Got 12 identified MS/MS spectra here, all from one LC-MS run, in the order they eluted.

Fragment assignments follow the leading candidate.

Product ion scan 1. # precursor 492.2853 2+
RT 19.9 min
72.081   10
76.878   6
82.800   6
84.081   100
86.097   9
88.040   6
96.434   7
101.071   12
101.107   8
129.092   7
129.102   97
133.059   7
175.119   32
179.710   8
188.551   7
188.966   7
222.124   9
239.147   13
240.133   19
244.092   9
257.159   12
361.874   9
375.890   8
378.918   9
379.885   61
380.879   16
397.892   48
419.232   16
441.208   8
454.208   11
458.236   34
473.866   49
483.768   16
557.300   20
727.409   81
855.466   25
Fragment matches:
mz,ion
175.12,y1
458.24,y4
557.30,y5
727.41,y7
855.47,y8
257.16,b2
441.21,y4-NH3
419.23,y8-H2O++
239.15,b2-H2O
240.13,b2-NH3
101.11,a1
483.77,precursor-NH3++
72.08,Imm-V
84.08,Imm-K-NH3
86.10,Imm-L/I
88.04,Imm-D
101.07,Imm-Q
Plausible peptides:
#1 KQGIVPADR, probability 99%
Explained intensity: 52% | Bonds covered: 5 of 8 | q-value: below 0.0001

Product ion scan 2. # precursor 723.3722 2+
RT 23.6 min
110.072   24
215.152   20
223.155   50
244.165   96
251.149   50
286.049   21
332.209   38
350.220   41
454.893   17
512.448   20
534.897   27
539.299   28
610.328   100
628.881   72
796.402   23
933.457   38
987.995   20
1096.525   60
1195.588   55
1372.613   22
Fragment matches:
mz,ion
539.30,y4
796.40,y7
933.46,y8
1096.53,y9
1195.59,y10
251.15,b2
350.22,b3
332.21,b3-H2O
223.16,a2
110.07,Imm-H
Plausible peptides:
#1 HLVYHAADLHNR, probability 90%
Explained intensity: 50% | Bonds covered: 5 of 11 | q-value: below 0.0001

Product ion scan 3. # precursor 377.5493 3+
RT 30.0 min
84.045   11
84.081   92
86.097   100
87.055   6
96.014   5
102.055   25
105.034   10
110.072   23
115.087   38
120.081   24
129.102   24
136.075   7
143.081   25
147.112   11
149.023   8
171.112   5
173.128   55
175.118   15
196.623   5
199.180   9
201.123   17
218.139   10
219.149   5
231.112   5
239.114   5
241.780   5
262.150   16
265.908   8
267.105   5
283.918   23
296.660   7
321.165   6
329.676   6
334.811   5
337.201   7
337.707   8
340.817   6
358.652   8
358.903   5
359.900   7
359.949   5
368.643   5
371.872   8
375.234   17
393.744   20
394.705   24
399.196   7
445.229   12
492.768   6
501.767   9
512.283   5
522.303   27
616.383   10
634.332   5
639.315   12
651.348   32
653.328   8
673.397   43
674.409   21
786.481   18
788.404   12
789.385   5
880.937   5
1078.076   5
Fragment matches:
mz,ion
175.12,y1
262.15,y2
375.23,y3
522.30,y4
651.35,y5
788.40,y6
394.71,y6++
445.23,y7++
501.77,y8++
492.77,y8-H2O++
296.66,b5-NH3++
371.87,precursor-NH3+++
84.05,Imm-E-H2O
84.08,Imm-K-NH3
86.10,Imm-L/I
102.06,Imm-E
110.07,Imm-H
120.08,Imm-F
Plausible peptides:
#1 KLTHEFLSR, probability 99%
Explained intensity: 47% | Bonds covered: 8 of 8 | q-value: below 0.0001

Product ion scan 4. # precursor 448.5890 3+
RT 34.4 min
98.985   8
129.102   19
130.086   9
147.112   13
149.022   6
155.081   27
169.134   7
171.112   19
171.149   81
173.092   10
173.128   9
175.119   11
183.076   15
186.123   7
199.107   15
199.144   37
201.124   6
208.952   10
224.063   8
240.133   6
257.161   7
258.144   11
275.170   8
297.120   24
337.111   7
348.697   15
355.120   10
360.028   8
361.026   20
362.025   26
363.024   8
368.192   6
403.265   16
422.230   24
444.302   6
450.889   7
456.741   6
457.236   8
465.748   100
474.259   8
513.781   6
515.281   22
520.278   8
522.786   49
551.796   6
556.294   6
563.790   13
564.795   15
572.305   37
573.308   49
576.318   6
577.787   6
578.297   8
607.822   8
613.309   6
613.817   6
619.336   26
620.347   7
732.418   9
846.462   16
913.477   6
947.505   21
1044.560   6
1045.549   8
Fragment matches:
mz,ion
147.11,y1
275.17,y2
403.27,y3
619.34,y5
732.42,y6
846.46,y7
947.51,y8
474.26,y8++
1044.56,y9
522.79,y9++
573.31,y10++
199.14,b2
129.10,y1-H2O
130.09,y1-NH3
257.16,y2-H2O
258.14,y2-NH3
465.75,y8-NH3++
513.78,y9-H2O++
564.80,y10-NH3++
171.15,a2
171.11,int(TP-CO)
173.13,int(VT-CO)
199.11,int(TP)
201.12,int(VT)
Plausible peptides:
#1 VVTPTNLTDKQK, probability 99%
Explained intensity: 56% | Bonds covered: 9 of 11 | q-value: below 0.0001

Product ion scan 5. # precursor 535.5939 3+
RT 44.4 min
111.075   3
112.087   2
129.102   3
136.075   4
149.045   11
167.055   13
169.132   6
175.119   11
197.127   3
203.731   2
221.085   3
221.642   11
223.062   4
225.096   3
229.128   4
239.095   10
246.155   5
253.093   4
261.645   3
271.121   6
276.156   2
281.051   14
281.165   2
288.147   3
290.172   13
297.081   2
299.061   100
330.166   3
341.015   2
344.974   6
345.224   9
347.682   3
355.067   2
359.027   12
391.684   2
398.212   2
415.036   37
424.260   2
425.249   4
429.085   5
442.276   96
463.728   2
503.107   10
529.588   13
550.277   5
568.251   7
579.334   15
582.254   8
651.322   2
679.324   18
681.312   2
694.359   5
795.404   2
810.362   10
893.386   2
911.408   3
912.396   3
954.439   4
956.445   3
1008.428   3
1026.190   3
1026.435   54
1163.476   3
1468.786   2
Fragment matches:
mz,ion
175.12,y1
246.16,y2
345.22,y3
442.28,y4
221.64,y4++
579.33,y5
290.17,y5++
694.36,y6
347.68,y6++
795.40,y7
398.21,y7++
463.73,y8++
288.15,b2
550.28,b4
679.32,b5
810.36,b6
911.41,b7
1026.44,b8
1163.48,b9
582.25,b9++
229.13,y2-NH3
425.25,y4-NH3
271.12,b2-NH3
893.39,b7-H2O
1008.43,b8-H2O
651.32,a5
529.59,precursor-H2O+++
169.13,int(PV-CO)
197.13,int(PV)
225.10,int(DH-CO)
253.09,int(DH)
112.09,Imm-R-NH3
136.08,Imm-Y
Plausible peptides:
#1 MRVYEMTDHPVAR, probability 99%
Explained intensity: 55% | Bonds covered: 10 of 12 | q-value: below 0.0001

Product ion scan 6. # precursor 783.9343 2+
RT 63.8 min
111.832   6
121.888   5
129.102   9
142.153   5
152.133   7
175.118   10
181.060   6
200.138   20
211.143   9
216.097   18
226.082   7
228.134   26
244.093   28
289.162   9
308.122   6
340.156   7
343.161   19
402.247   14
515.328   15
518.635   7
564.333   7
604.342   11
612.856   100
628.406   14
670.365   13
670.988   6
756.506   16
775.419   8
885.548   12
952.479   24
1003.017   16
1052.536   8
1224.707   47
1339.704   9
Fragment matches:
mz,ion
175.12,y1
289.16,y2
402.25,y3
515.33,y4
628.41,y5
756.51,y6
885.55,y7
564.33,y9++
1224.71,y10
612.86,y10++
670.37,y11++
228.13,b2
343.16,b3
1052.54,b9
604.34,y10-NH3++
200.14,a2
775.42,precursor-NH3++
Plausible peptides:
#1 NLDPNQEKLIINR, probability 99%
Explained intensity: 67% | Bonds covered: 10 of 12 | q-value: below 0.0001

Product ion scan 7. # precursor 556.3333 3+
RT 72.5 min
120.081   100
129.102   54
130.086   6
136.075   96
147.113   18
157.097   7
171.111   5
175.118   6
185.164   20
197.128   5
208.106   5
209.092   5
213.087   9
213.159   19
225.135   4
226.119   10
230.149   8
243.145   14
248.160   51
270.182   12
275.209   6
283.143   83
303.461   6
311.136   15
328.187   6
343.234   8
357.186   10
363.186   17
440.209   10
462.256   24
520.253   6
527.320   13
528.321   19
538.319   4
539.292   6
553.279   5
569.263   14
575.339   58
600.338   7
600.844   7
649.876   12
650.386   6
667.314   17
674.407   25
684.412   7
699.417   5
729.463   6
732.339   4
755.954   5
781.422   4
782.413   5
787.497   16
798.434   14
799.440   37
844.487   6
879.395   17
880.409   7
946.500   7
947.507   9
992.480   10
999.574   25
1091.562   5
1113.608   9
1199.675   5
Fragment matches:
mz,ion
147.11,y1
275.21,y2
729.46,y6
844.49,y7
1199.68,y11
600.34,y11++
649.88,y12++
699.42,y13++
755.95,y14++
157.10,b2
270.18,b3
130.09,y1-NH3
650.39,b7-NH3
129.10,a2
600.84,y11++ M+1
Plausible peptides:
#1 GVLVVAQGVDNVQIKK, probability 90%
Explained intensity: 16% | Bonds covered: 8 of 15 | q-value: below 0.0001
Probably co-isolated: FYNKNPDLVLVDTK, 3+, precursor 555.97. Ions: y2 248.16, y3 363.19, y4 462.26, b4 553.28, y5 575.34, y6 674.41, y7 787.50, b7 879.40, b8 992.48, y9 999.57

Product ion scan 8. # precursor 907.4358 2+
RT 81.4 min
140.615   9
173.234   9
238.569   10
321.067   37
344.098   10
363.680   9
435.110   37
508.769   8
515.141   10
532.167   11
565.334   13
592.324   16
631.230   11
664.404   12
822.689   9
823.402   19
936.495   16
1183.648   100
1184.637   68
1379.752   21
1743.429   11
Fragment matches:
mz,ion
565.33,y5
664.40,y6
1183.65,y11
592.32,y11++
1379.75,y13
321.07,b2
435.11,b3
532.17,b4
631.23,b5
515.14,b4-NH3
Plausible peptides:
#1 C(+57.02)C(+57.02)NPVPGDHIVGFITK, probability 90%
Explained intensity: 60% | Bonds covered: 6 of 15 | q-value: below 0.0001

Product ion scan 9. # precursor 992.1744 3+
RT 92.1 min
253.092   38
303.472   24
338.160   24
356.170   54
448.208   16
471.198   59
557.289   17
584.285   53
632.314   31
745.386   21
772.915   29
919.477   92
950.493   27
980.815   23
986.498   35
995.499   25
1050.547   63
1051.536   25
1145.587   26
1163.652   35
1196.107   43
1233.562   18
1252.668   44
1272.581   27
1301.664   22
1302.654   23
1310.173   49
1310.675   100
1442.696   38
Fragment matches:
mz,ion
1050.55,y10
1163.65,y11
950.49,y17++
1145.59,y20++
1196.11,y21++
1252.67,y22++
1310.17,y23++
356.17,b3
471.20,b4
584.29,b5
1301.66,y23-NH3++
338.16,b3-H2O
986.50,precursor-NH3+++
253.09,int(HD)
1310.68,y23++ M+1
Plausible peptides:
#1 AFHDLTYQVDQLHDKIGTTLAMNSKK, probability 90%
Explained intensity: 62% | Bonds covered: 7 of 25 | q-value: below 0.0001

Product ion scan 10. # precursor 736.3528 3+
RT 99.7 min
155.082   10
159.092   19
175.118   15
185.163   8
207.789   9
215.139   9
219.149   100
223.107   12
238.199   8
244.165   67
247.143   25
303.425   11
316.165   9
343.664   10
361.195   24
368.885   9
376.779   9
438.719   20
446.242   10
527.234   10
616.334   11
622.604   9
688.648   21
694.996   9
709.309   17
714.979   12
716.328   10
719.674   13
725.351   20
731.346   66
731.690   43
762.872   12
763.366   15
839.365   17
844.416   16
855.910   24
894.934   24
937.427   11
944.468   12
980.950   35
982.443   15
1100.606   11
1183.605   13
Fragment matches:
mz,ion
244.17,y2
446.24,y4
762.87,y13++
855.91,y14++
980.95,y16++
247.14,b2
982.44,b16++
316.17,b3-H2O
219.15,a2
159.09,Imm-W
Plausible peptides:
#1 FVSYWTNQVKDTYEAMPK, probability 90%
Explained intensity: 38% | Bonds covered: 5 of 17 | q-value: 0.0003

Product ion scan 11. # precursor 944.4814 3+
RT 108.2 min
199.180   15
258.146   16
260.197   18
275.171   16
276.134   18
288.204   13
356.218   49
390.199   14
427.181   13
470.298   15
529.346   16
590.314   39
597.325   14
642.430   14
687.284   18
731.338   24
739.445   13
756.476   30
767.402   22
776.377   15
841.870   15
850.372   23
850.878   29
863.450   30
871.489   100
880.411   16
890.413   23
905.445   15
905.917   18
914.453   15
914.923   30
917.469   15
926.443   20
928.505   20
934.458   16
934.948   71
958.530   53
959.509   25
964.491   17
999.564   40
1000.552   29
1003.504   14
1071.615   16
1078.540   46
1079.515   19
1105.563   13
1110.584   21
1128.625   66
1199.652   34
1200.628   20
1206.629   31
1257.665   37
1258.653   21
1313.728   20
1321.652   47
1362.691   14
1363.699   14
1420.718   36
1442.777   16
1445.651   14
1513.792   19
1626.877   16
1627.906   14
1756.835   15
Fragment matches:
mz,ion
275.17,y2
390.20,y3
590.31,y5
871.49,y8
1128.63,y11
1257.67,y12
276.13,b2
731.34,b13++
258.15,y2-NH3
427.18,int(PDVD)
597.33,int(PAISID)
Plausible peptides:
#1 QFLGQM(+15.99)DKPDVDAIEGLSPAISIDQK, probability 90%
Explained intensity: 23% | Bonds covered: 8 of 25 | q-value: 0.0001
Probably co-isolated: ILEIVDKNTPMLEAFR, 2+, precursor 945.01. Ions: b3 356.22, y7 863.45, y8 964.49, y9 1078.54, y10 1206.63, y11 1321.65, y12 1420.72

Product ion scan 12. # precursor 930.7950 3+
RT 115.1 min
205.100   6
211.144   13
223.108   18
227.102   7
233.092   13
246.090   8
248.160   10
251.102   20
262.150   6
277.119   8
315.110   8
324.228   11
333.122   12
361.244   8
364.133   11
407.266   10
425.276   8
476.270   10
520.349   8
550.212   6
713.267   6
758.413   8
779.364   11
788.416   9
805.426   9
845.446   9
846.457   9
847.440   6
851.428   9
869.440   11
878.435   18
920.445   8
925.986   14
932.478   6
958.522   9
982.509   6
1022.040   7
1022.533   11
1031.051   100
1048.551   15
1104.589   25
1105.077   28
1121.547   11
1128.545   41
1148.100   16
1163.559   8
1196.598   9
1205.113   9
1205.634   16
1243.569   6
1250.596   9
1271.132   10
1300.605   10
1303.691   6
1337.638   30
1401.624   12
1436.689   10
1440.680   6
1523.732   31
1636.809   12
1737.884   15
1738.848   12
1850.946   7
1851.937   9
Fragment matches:
mz,ion
248.16,y2
361.24,y3
476.27,y4
805.43,y7
920.45,y8
1048.55,y9
1163.56,y10
1250.60,y11
1337.64,y12
1436.69,y13
1523.73,y14
1636.81,y15
1737.88,y16
869.44,y16++
1850.95,y17
925.99,y17++
982.51,y18++
1031.05,y19++
1104.59,y20++
1148.10,y21++
1205.11,y22++
251.10,b2
788.42,y7-NH3
1022.04,y19-H2O++
1022.53,y19-NH3++
1196.60,y22-NH3++
233.09,b2-H2O
364.13,b3-H2O
713.27,b6-NH3
223.11,a2
211.14,int(PI)
246.09,int(MN)
315.11,int(SMN-H2O)
324.23,int(PIL)
333.12,int(SMN)
425.28,int(PILT)
1851.94,y17 M+1
Plausible peptides:
#1 YSMNSFPILTLSVSSDKDSLEDLTK, probability 99%
Explained intensity: 65% | Bonds covered: 20 of 24 | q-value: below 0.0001

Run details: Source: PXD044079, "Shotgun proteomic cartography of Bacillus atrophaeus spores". Derived from Bacillus atrophaeus ATCC 9372. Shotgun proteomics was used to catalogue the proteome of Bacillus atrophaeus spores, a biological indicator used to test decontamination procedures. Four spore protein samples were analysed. Sample conditions: strain: ATCC 9372; material: spores; extract: SDS-PAGE single band, trypsin digest. The digesting enzyme was trypsin. These spectra were measured on Q Exactive HF.